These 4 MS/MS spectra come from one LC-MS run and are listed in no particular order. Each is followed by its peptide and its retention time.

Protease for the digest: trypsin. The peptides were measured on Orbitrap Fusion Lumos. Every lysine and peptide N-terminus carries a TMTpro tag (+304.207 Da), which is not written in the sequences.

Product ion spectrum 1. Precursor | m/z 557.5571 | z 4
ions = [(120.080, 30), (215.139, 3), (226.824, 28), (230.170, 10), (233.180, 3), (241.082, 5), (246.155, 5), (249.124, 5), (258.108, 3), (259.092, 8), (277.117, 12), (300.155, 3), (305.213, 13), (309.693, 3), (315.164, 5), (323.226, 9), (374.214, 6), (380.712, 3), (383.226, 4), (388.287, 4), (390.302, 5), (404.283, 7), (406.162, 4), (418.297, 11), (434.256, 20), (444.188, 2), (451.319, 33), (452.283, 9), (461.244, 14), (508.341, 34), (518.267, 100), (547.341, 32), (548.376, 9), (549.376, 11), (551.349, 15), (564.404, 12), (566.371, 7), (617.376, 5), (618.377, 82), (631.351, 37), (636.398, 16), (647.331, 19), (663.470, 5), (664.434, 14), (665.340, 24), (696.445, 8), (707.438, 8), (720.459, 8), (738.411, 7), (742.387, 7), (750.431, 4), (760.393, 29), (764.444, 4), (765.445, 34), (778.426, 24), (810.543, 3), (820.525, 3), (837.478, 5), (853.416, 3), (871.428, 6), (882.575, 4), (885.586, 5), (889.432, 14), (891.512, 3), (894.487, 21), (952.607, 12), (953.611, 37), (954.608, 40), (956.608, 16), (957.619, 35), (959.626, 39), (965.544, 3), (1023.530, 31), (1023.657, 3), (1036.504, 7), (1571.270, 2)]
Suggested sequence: EGSSLLGSDAGELAGAGK - 99%
Fragment annotation:
305.213 whole tag
434.256 b1
451.319 y1
508.341 y2
636.398 y4
647.331 b4-H2O
665.340 b4
707.438 y5
750.431 a5
778.426 b5
820.525 y6
891.512 b6
Retention time: 67.9 min

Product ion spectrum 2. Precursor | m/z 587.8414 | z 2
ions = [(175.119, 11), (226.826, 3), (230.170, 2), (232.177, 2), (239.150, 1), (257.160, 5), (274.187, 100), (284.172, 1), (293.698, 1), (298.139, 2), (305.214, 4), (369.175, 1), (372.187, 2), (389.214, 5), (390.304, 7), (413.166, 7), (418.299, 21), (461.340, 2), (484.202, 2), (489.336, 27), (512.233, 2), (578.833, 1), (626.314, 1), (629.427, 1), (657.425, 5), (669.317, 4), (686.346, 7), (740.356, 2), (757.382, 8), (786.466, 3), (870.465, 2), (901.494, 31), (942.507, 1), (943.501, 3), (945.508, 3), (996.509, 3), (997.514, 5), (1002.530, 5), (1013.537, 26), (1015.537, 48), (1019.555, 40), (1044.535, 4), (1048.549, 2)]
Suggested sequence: LAPAEDVR - 99%
Fragment annotation:
175.119 y1
257.160 y2-NH3
274.187 y2
298.139 PAE internal
305.214 whole tag
369.175 APAE internal
372.187 y3-NH3
389.214 y3
390.304 a1
413.166 PAED internal
418.299 b1
461.340 a2
489.336 b2
512.233 PAEDV internal
578.833 precursor-H2O(2+)
629.427 a4
657.425 b4
669.317 y6-NH3
686.346 y6
740.356 y7-NH3
757.382 y7
786.466 b5
901.494 b6
Retention time: 46.4 min

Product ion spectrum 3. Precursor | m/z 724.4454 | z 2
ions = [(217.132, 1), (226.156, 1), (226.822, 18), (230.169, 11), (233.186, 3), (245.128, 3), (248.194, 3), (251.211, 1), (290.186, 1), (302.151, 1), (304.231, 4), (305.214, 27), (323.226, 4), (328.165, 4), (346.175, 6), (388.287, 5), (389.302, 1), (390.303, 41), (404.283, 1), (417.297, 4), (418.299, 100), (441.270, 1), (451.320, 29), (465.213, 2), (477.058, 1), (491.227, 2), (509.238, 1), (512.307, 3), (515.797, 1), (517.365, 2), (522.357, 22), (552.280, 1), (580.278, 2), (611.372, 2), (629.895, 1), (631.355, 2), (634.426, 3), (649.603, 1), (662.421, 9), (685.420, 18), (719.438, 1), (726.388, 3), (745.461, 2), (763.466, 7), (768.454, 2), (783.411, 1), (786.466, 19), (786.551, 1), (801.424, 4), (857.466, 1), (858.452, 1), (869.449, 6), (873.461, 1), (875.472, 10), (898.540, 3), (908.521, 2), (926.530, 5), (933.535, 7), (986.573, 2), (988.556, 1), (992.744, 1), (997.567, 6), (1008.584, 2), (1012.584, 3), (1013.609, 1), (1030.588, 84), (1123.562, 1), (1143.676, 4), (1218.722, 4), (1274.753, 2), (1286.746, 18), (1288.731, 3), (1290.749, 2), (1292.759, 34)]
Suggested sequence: LPFTYAK - 99%
Fragment annotation:
217.132 PF-CO internal
245.128 PF internal
305.214 whole tag
328.165 PFT-H2O internal
346.175 PFT internal
390.303 a1
418.299 b1
451.320 y1
509.238 PFTY internal
515.797 y6(2+)
522.357 y2
580.278 PFTYA internal
634.426 a3
662.421 b3
685.420 y3
745.461 b4-H2O
763.466 b4
768.454 y4-H2O
786.466 y4
898.540 a5
908.521 b5-H2O
926.530 b5
933.535 y5
997.567 b6
1012.584 y6-H2O
1030.588 y6
Retention time: 75.8 min

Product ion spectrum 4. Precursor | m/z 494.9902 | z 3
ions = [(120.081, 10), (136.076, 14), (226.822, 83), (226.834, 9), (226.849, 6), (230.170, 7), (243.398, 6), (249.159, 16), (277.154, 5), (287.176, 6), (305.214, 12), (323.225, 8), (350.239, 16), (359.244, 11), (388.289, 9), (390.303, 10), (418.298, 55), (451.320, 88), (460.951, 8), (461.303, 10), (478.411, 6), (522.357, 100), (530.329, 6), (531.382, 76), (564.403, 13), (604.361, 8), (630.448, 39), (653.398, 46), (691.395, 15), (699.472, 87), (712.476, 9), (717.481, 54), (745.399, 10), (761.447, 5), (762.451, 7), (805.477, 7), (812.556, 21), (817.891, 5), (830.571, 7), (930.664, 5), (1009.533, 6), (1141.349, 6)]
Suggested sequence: IIVSLMAK - 99%
Fragment annotation:
305.214 whole tag
390.303 a1
418.298 b1
451.320 y1
522.357 y2
531.382 b2
630.448 b3
653.398 y3
699.472 b4-H2O
717.481 b4
812.556 b5-H2O
830.571 b5
Retention time: 86.6 min